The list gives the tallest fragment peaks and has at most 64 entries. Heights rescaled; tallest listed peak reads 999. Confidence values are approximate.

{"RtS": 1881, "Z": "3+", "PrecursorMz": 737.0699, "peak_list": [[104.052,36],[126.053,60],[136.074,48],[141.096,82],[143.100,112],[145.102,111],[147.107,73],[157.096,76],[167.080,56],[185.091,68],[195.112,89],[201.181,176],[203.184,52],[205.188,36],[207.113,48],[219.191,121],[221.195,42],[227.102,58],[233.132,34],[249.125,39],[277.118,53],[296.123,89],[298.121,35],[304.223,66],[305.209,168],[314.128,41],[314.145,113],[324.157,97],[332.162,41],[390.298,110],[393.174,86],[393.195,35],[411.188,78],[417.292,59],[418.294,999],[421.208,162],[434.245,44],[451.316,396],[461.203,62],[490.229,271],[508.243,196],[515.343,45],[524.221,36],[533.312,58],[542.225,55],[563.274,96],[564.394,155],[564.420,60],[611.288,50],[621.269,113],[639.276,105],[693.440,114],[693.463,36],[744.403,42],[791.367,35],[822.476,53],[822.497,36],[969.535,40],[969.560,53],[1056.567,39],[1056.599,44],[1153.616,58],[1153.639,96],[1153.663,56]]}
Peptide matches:
1. [+304.2054]-IPPPESMPSFEEIK[+304.2054] - 98%
Elemental formula: C87[13C]14H161N21[15N]2O29S
Theoretical neutral mass: 2208.1962 Da
Error: -3.8 ppm
Explained intensity: 45%
Backbone bonds with an ion: 9 of 13
Source protein: Uncharacterized protein (Ahy_A04g017068, A0A445D9V5)
Position in protein: 343-356
Protein's organism: Arachis hypogaea
Annotation: {"104.052": "M immonium", "324.157": "int(PPE)", "390.298": "a1", "411.188": "int(PPES)", "418.294": "b1", "421.208": "int(PPPE)", "451.316": "y1", "461.203": "int(PSFE)", "515.343": "b2", "542.225": "int(PPESM)", "564.394": "y2", "639.276": "int(PPPESM)", "693.440": "y3", "822.497": "y4", "969.560": "y5", "1056.567": "b7", "1056.599": "y6", "1153.616": "b8", "1153.639": "y7"}

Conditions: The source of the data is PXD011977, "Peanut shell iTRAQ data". This sample is of Arachis hypogaea origin. The sample: run type: fraction series; material: shell; extract: high-pH reversed-phase peptide fraction; itraq channels: mixed treatment conditions. Protease used: trypsin. Note that the instrument was TripleTOF 5600.